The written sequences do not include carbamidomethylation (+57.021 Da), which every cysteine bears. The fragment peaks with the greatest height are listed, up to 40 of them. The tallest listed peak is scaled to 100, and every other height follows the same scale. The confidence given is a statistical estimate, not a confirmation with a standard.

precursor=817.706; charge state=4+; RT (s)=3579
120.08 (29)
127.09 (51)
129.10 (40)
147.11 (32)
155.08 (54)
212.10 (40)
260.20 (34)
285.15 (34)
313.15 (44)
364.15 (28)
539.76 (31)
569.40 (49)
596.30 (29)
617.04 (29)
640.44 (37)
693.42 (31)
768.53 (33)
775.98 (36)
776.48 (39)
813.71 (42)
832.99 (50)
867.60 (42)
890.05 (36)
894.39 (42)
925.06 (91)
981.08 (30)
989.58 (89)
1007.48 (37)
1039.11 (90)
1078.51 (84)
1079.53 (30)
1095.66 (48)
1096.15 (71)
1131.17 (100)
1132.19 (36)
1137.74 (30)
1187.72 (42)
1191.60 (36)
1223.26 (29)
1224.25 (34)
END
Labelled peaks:
m/z 147.11: y1 +K
m/z 260.20: y2 +L
m/z 569.40: y5 +PLV
m/z 640.44: y6 +A
m/z 768.53: y7 +K
m/z 867.60: y8 +V
m/z 1137.74: y11 +AAQ
m/z 775.98: y15^2+
m/z 832.99: y16^2+ +N
m/z 925.06: y18^2+ +AL
m/z 617.04: y18^3+
m/z 989.58: y19^2+ +E
m/z 1039.11: y20^2+ +V
m/z 1095.66: y21^2+ +I
m/z 1131.17: y22^2+ +A
m/z 1187.72: y23^2+ +L
m/z 1223.26: y24^2+ +A
m/z 155.08: b2 +GP
m/z 212.10: b3 +G
m/z 313.15: b4 +T
m/z 894.39: b9
m/z 1007.48: b10 +L
m/z 1078.51: b11 +A
m/z 1191.60: b12 +I
m/z 129.10: y1-H2O
m/z 981.08: y19-NH3^2+
m/z 127.09: a2
m/z 285.15: a4
m/z 364.15: SFE internal
m/z 120.08: immonium F
m/z 776.48: y15^2+ iso1
Putative IDs:
1) GPGTSFEFALAIVEALNGKEVAAQVKAPLVLK | 99%
Modified residues: none
Intensity explained: 81%
Source protein: Parkinson disease protein 7 (PARK7, Q99497)
Position in protein: 157-188
Observed mass: 3266.795 Da
Order not fixed by the main ion series: G1-P2, S5-F8, A15-L16, G18-V21, A22-Q24, P28-V30

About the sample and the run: Organism: Homo sapiens. Proteolysis was carried out with trypsin. Fragmentation mode: HCD.